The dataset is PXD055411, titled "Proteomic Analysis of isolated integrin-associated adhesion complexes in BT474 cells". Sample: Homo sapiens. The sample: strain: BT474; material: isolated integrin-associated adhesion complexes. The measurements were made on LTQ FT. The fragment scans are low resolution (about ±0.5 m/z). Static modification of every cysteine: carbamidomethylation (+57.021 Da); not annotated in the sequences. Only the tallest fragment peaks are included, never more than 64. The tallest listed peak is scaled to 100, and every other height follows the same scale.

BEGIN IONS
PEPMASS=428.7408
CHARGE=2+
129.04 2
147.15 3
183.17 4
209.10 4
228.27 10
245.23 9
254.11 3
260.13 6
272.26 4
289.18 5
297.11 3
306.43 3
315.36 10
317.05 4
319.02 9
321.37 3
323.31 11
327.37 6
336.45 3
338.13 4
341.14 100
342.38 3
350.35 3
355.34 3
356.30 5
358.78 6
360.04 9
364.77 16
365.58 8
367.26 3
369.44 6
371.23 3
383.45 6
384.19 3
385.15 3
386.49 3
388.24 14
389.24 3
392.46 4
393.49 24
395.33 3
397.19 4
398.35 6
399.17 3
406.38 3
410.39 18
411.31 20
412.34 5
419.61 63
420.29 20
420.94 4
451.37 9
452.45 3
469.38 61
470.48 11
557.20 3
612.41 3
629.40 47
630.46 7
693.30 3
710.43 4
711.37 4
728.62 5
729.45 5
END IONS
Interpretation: AGVCPPKK
Posterior probability: 75%
Lower-ranked matches: ARGAP[+15.9949]AAAR (prob. 15%)
Identified fragments (best match): y1 147.15; b3 228.27; y5 2+ 315.36; y6 2+ 364.77; b4 388.24; b4 iso1 389.24; y7 2+ 393.49; p-H2O 2+ 419.61; y4-H2O 451.37; y4 469.38; y4 iso1 470.48; y5-NH3 612.41; y5 629.40; y5 iso1 630.46; b7-NH3 693.30; b7 710.43